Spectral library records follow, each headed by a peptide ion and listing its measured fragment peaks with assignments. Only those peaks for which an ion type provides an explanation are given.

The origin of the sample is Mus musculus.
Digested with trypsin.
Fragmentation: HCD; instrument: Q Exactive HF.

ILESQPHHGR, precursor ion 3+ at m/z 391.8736
-----
- 158.091 | 4 (y1-NH3)
- 175.118 | 18 (y1)
- 195.087 | 4 (HG internal)
- 198.086 | 6 (SQ-H2O internal)
- 199.180 | 31 (a2)
- 207.124 | 11 (PH-CO internal)
- 215.115 | 3 (y2-NH3)
- 215.138 | 21 (LE-CO internal)
- 216.097 | 13 (SQ internal)
- 227.175 | 6 (b2)
- 232.140 | 34 (y2)
- 235.119 | 20 (PH internal)
- 243.132 | 20 (LE internal)
- 253.632 | 11 (y4++)
- 275.125 | 3 (HH internal)
- 302.158 | 25 (y5++)
- 330.166 | 3 (LES internal)
- 352.172 | 7 (y3-NH3)
- 357.677 | 9 (y6-NH3++)
- 369.199 | 38 (y3)
- 372.177 | 3 (PHH internal)
- 409.704 | 7 (y7++)
- 465.220 | 12 (y8-H2O++)
- 474.223 | 7 (y8++)
- 489.232 | 3 (y4-NH3)
- 506.258 | 19 (y4)
- 530.766 | 4 (y9++)
- 586.283 | 8 (y5-NH3)
- 603.309 | 100 (y5)
- 714.340 | 4 (y6-NH3)
- 731.367 | 3 (y6)
- 801.378 | 3 (y7-NH3)
- 818.399 | 20 (y7)
- 947.437 | 4 (y8)
-----
Match confidence: 99%

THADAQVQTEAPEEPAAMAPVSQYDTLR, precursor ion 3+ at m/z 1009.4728
-----
- 141.102 | 8 (AP-CO internal)
- 169.097 | 15 (AP internal)
- 169.133 | 8 (PV-CO internal)
- 175.119 | 7 (y1)
- 197.127 | 5 (PV internal)
- 199.107 | 5 (PE-CO internal)
- 227.102 | 19 (PE internal)
- 239.113 | 6 (b2)
- 240.134 | 19 (PAA internal)
- 259.090 | 3 (EE internal)
- 298.137 | 3 (EAP internal)
- 356.144 | 33 (PEE internal)
- 371.174 | 7 (PAAM internal)
- 389.249 | 11 (y3)
- 425.176 | 4 (b4)
- 427.178 | 4 (EAPE internal)
- 442.210 | 9 (PAAMA internal)
- 453.196 | 7 (PEEP internal)
- 496.222 | 5 (b5)
- 504.274 | 3 (y4)
- 524.231 | 8 (PEEPA internal)
- 539.779 | 11 (y9++)
- 575.294 | 3 (y10++)
- 595.270 | 9 (PEEPAA internal)
- 624.272 | 15 (b6)
- 667.334 | 5 (y5)
- 723.339 | 21 (b7)
- 754.330 | 4 (b14++)
- 760.376 | 4 (y14++)
- 795.390 | 4 (y6)
- 851.397 | 15 (b8)
- 882.427 | 19 (y7)
- 934.436 | 5 (b9-H2O)
- 952.437 | 5 (b9)
- 981.488 | 5 (y8)
- 1063.477 | 7 (b10-H2O)
- 1078.549 | 100 (y9)
- 1081.486 | 19 (b10)
- 1134.514 | 5 (b11-H2O)
- 1135.500 | 5 (b11-NH3)
- 1149.586 | 27 (y10)
- 1152.524 | 44 (b11)
- 1280.627 | 24 (y11)
- 1351.670 | 10 (y12)
- 1378.617 | 4 (b13)
- 1422.697 | 5 (y13)
- 1507.667 | 15 (b14)
- 1519.755 | 23 (y14)
- 1874.875 | 3 (y17)
-----
Match confidence: 99%

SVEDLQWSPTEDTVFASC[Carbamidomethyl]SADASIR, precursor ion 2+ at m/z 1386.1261
-----
- 120.081 | 11 (imm(F))
- 159.112 | 17 (a2)
- 175.118 | 24 (y1)
- 187.107 | 20 (b2)
- 201.122 | 4 (TV internal)
- 229.117 | 6 (VE internal)
- 242.149 | 13 (LQ internal)
- 245.075 | 13 (ED internal)
- 316.149 | 6 (b3)
- 340.149 | 5 (EDL-H2O internal)
- 357.175 | 10 (DLQ internal)
- 358.159 | 4 (EDL internal)
- 375.235 | 10 (y3)
- 402.172 | 6 (QWS internal)
- 413.159 | 16 (b4-H2O)
- 431.176 | 31 (b4)
- 443.176 | 11 (PTED internal)
- 446.271 | 52 (y4)
- 486.216 | 6 (EDLQ internal)
- 516.265 | 9 (a5)
- 526.247 | 15 (b5-H2O)
- 544.263 | 20 (b5)
- 561.292 | 5 (y5)
- 654.300 | 10 (b6-H2O)
- 672.314 | 12 (b6)
- 719.369 | 5 (y7)
- 858.395 | 14 (b7)
- 879.390 | 14 (y8)
- 945.425 | 12 (b8)
- 966.422 | 36 (y9)
- 1037.461 | 36 (y10)
- 1184.532 | 44 (y11)
- 1283.600 | 11 (y12)
- 1499.666 | 13 (y14)
- 1809.792 | 4 (y17-NH3)
- 1826.819 | 100 (y17)
- 1913.858 | 69 (y18)
- 2099.943 | 27 (y19)
-----
Match confidence: 99%

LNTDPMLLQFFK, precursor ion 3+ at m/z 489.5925
-----
- 120.080 | 100 (imm(F))
- 129.102 | 54 (y1-H2O)
- 130.086 | 34 (y1-NH3)
- 147.112 | 65 (y1)
- 199.179 | 12 (LL-CO internal)
- 200.139 | 8 (a2)
- 201.104 | 8 (PM-CO internal)
- 211.107 | 7 (b2-NH3)
- 216.097 | 11 (NT internal)
- 227.175 | 11 (LL internal)
- 228.134 | 38 (b2)
- 229.099 | 21 (PM internal)
- 242.149 | 38 (LQ internal)
- 248.136 | 7 (QF-CO internal)
- 276.131 | 8 (QF internal)
- 294.179 | 38 (y2)
- 331.122 | 7 (NTD internal)
- 342.183 | 7 (PML internal)
- 355.233 | 9 (LLQ internal)
- 389.215 | 13 (LQF internal)
- 426.197 | 12 (b4-H2O)
- 441.245 | 32 (y3)
- 444.205 | 23 (b4)
- 541.258 | 23 (b5)
- 552.279 | 23 (y4-NH3)
- 569.304 | 29 (y4)
- 672.297 | 22 (b6)
- 682.389 | 34 (y5)
- 795.467 | 12 (y6)
-----
Match confidence: 99%